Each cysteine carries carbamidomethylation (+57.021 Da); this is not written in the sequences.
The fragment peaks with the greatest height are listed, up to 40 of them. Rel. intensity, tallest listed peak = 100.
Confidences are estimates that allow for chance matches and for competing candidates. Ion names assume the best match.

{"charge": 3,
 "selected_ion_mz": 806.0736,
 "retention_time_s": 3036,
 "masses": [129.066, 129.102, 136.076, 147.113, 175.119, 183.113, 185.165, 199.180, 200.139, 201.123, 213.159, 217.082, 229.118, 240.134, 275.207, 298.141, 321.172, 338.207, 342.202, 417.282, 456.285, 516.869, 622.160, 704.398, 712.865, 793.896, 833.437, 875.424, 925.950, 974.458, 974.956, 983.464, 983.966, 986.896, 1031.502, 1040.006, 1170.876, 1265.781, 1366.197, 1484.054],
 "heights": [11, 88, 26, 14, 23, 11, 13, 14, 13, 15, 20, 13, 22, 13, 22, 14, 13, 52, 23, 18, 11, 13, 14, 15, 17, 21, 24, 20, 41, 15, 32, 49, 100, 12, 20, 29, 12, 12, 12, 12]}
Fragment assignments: y1-H2O (129.102), imm. Y (136.076), y1 (147.113), int(AK) (200.139), int(LD-CO) (201.123), int(DT) (217.082), int(LD) (229.118), y2 (275.207), b3 (338.207), int(LLD) (342.202), y4 (417.282), y7 (704.398), y14++ (793.896), y8 (833.437), y15++ (875.424), y16++ (925.950), y17-H2O++ (974.458), y17-NH3++ (974.956), y17++ (983.464), y17++ 13C (983.966), y18-NH3++ (1031.502), y18++ (1040.006)
Match: (-17.03)-QILLDTYYGRDYVEGETAAKK
Match probability: 99%
Monoisotopic mass: 2415.1958 Da
Precursor error: +1.3 ppm
Explained intensity: 73%
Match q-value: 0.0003
Protein's organism: Escherichia coli
Precursor neutral mass: 2415.199 Da
Residues whose order the peaks leave open: Q1-L3, Y8-V13, G15-T17

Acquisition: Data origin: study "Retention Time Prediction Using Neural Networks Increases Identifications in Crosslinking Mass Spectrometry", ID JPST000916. Sample species: Escherichia coli. Conditions of this sample: material: Fanconi anaemia monoubiquitin ligase complex; extract: SCX fractionation; fraction: SCX 25 to 28. The proteins had been digested by trypsin. The mass spectrometer used for acquisition was Q Exactive.